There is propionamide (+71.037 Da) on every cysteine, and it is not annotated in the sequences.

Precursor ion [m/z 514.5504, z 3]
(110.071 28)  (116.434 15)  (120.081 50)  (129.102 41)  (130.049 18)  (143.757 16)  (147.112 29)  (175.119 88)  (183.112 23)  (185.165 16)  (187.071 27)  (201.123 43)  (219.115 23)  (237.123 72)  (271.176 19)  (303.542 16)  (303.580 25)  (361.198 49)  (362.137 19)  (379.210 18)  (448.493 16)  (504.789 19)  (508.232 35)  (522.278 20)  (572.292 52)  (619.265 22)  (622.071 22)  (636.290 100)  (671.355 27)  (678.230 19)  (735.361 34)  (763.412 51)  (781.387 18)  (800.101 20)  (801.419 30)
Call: M[Oxidation]VDDGSGEVQM[Oxidation]WR, high
Modified residues: oxidation on M1 and oxidation on M11 | Formula: C62H96N18O24S2 | Calculated monoisotopic mass: 1540.6286 Da | Mass error: +0.5 ppm | Cleavages seen: 6 of 12 | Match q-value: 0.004 | From protein: Villin-1 (VIL1, Q3SZP7) | Position in protein: 392-404 | Taxon: Bos taurus | Order taken from the database: M1-D3, D4-E8
Labelled peaks: 175.119 (y1); 183.112 (b2-CH4SO); 219.115 (a2); 361.198 (y2); 362.137 (b3); 508.232 (y3); 572.292 (y4-CH4SO); 619.265 (y4-NH3); 636.290 (y4); 735.361 (y5)

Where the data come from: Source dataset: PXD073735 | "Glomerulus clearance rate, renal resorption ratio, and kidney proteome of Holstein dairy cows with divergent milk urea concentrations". The sample under study is from Bos taurus. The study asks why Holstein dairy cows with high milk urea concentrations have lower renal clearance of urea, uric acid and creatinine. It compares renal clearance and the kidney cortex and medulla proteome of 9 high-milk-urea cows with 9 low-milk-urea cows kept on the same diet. Sample conditions: strain: German Holstein; material: kidney cortex and medulla; medium: total mixed ration, 15% crude protein. Peptides were generated by digestion with trypsin. Which instrument? Q Exactive HF.